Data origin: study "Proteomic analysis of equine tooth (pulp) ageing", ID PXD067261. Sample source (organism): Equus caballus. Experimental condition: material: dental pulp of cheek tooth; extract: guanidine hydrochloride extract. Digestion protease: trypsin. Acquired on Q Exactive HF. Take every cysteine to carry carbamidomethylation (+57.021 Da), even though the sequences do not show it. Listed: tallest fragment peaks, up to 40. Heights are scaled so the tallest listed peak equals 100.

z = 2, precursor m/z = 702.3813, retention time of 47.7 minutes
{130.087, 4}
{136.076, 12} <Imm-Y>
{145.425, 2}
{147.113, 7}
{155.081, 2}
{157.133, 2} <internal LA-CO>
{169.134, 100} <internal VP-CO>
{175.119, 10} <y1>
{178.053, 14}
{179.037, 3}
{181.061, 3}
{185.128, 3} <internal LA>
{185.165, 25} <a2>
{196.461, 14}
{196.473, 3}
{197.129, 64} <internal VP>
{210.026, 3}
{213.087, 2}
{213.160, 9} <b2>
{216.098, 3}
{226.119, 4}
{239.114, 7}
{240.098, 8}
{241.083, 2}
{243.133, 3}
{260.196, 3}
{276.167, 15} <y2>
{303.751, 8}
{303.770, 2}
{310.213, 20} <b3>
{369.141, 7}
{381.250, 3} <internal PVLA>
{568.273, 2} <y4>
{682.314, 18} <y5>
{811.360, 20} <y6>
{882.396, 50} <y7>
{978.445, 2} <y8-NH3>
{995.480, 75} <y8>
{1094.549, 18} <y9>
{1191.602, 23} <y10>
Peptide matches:
1) LVPVLAENYETR: firm, 99%
Modified residues: none
Molecular formula: C63H102N16O20
Calculated mass: 1402.7456 Da
Matched intensity: 82%
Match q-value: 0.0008
Protein: Serotransferrin (TF, P27425)
Position in protein: 425-436
Termini: one end was not made by the enzyme
Stretches of unproven order: L1-V2, Y9-E10